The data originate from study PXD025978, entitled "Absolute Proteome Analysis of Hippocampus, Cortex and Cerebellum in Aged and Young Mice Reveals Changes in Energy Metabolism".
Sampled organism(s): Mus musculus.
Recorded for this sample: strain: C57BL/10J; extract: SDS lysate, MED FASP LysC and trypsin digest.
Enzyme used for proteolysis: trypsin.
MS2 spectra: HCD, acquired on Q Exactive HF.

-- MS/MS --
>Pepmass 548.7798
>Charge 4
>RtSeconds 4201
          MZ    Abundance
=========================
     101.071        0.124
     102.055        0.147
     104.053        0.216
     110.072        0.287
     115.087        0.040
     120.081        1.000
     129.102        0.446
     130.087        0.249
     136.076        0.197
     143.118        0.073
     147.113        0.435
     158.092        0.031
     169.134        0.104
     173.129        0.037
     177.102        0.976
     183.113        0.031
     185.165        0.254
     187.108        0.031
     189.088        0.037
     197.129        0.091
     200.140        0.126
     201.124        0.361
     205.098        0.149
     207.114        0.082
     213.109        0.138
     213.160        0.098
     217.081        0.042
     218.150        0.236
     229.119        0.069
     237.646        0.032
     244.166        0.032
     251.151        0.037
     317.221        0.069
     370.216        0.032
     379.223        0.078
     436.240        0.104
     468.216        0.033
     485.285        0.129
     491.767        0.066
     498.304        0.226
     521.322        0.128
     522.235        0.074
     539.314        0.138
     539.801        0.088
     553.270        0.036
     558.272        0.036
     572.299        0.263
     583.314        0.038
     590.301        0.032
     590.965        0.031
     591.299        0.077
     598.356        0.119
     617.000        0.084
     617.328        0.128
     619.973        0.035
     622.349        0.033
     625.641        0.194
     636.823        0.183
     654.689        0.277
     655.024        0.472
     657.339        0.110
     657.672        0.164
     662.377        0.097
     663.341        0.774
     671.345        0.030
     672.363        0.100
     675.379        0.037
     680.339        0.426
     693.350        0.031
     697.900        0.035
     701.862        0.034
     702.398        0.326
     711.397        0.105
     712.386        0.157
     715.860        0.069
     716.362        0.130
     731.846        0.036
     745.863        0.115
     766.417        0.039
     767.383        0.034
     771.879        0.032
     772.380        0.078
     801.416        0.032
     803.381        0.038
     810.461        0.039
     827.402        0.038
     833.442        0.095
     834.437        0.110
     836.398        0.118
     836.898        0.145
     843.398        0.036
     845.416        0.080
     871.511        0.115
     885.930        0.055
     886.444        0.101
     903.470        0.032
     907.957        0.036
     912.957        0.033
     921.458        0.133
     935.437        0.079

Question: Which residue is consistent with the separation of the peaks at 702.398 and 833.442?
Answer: Measured gap 131.044 versus residue mass 131.040: a match to methionine (M).

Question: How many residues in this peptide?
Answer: Residues: 18.

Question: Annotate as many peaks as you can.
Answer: y1 at 147.113, y2 at 218.150, y3 at 317.221, y5 at 583.314, y6++ at 370.216, y9++ at 572.299, y10++ at 636.823, y11++ at 680.339, y12++ at 745.863, y13++ at 803.381, y15+++ at 625.641, y16+++ at 663.341, b2 at 205.098, b4++ at 237.646, b6 at 702.398, b7 at 833.442, y1-H2O at 129.102, y1-NH3 at 130.087, y2-H2O at 200.140, y2-NH3 at 201.124, a2 at 177.102, int SE-CO at 189.088, int SE at 217.081, int LD at 229.119, int IRLD at 498.304, imm Q at 101.071, imm E at 102.055, imm M at 104.053, imm H at 110.072, imm F at 120.081

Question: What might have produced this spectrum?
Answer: GFIRLDMSEFQERHEVAK (99%)

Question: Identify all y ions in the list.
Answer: y1, y2, y3, y5, y6, y9, y10, y11, y12, y13, y15 and y16.

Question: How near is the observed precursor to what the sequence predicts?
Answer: Calculated m/z 548.7784 implies an error of +2.6 ppm.